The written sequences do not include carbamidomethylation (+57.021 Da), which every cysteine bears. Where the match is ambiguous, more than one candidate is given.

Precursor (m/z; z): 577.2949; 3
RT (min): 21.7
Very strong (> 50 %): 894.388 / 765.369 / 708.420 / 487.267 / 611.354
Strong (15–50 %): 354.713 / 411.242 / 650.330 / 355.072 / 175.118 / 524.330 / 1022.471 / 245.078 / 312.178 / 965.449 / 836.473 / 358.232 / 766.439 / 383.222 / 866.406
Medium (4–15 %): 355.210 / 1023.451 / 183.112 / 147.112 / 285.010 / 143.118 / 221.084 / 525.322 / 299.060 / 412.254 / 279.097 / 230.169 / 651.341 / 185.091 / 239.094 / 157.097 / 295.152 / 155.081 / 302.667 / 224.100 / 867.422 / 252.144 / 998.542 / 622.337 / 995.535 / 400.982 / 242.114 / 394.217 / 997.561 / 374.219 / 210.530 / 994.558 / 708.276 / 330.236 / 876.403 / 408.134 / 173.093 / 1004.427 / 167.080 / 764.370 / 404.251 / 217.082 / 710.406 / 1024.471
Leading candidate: TKQEYDEAGPSIVHR
Match confidence: 0.90
Lower-ranked matches: nothing close
Formula: C74H116N22O26; Calculated monoisotopic mass: 1728.8431 Da; Mass error: +11.4 ppm; Intensity explained: 49%; Taxon: Homo sapiens; Observed mass: 1728.863 Da; Peptide ends: one end was not made by the enzyme; Residues whose order the peaks leave open: T1-E7
Fragment matches: 175.118 y1, 312.178 y2, 411.242 y3, 524.330 y4, 611.354 y5, 708.420 y6, 354.713 y6++, 383.222 y7++, 836.473 y8, 894.388 b7, 295.152 y2-NH3, 394.217 y3-NH3, 374.219 y7-H2O++, 1004.427 b9-H2O, 155.081 int(GP), 157.097 int(PS-CO), 167.080 int(PS-H2O), 185.091 int(PS), 217.082 int(DE-CO), 242.114 int(GPS), 245.078 int(DE), 279.097 int(YD)

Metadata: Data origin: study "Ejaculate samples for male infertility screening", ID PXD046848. The sample was obtained from Homo sapiens. Peptides were generated by digestion with trypsin. Run on Q Exactive HF.